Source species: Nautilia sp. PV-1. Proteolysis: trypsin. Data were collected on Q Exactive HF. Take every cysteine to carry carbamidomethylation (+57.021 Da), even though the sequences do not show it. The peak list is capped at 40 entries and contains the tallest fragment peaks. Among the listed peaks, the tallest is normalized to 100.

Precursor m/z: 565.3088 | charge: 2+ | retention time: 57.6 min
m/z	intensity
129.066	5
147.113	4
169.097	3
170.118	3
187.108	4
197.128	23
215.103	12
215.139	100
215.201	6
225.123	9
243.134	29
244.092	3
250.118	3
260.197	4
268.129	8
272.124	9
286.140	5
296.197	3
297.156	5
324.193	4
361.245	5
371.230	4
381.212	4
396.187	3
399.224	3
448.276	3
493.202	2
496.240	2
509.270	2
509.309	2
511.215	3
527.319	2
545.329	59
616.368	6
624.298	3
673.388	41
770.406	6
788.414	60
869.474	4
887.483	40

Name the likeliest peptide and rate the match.
EIVDGAPSTIK
Confidence in the match: 99%

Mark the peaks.
a2 215.139, y8 788.414, y5 545.329, y7 673.388, y9 887.483, b2 243.134, int(VD) 215.103, b2-H2O 225.123, int(VDG) 272.124, int(PST-H2O) 268.129, y8-H2O 770.406, y6 616.368, int(PST) 286.140, y3 361.245, int(GA) 129.066, b3-H2O 324.193, y9-H2O 869.474, y2 260.197, y1 147.113, int(VD-CO) 187.108, int(PSTI) 399.224, y4 448.276, int(AP) 169.097, int(DGA) 244.092, y5-H2O 527.319, b5-H2O 496.240

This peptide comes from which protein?
Large ribosomal subunit protein bL12 (rplL, B9L7J5, Nautilia profundicola), residues 89 to 99.

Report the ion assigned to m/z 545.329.
Ion: y5. m/z: 545.329. Corresponds to the last 5 residues (PSTIK), charge 1+.